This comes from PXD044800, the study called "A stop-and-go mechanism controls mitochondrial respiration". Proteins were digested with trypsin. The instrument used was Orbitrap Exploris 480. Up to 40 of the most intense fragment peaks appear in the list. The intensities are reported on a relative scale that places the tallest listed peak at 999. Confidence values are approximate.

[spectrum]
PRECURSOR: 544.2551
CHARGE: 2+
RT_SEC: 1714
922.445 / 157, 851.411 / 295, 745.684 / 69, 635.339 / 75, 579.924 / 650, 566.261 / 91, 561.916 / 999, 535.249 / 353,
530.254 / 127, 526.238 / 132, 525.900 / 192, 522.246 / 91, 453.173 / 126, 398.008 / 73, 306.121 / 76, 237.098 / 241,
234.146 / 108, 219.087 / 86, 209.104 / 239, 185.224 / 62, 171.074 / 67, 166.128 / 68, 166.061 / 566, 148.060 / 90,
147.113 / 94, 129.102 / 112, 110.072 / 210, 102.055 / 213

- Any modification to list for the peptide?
  Yes: formylation on the N-terminus.

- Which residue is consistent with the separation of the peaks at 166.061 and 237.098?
  The spacing comes out at 71.037. That corresponds to alanine (A), residue mass 71.037.

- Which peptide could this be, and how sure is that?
  [+27.9949]-HASELSSNSK
Conf.: strong, 90%

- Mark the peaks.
  y1	147.113
y2	234.146
y5	522.246
y6	635.339
y8	851.411
y9	922.445
b1	166.061
b2	237.098
b4	453.173
b5	566.261
y1-H2O	129.102
b2-H2O	219.087
b3-H2O	306.121
a2	209.104
precursor-H2O²⁺	535.249
imm E	102.055
imm H	110.072

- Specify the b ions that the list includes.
  b1, b2, b4 and b5.

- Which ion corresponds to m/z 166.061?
  The identity of the m/z 166.061 peak is b1: the first residue (H), charge 1+.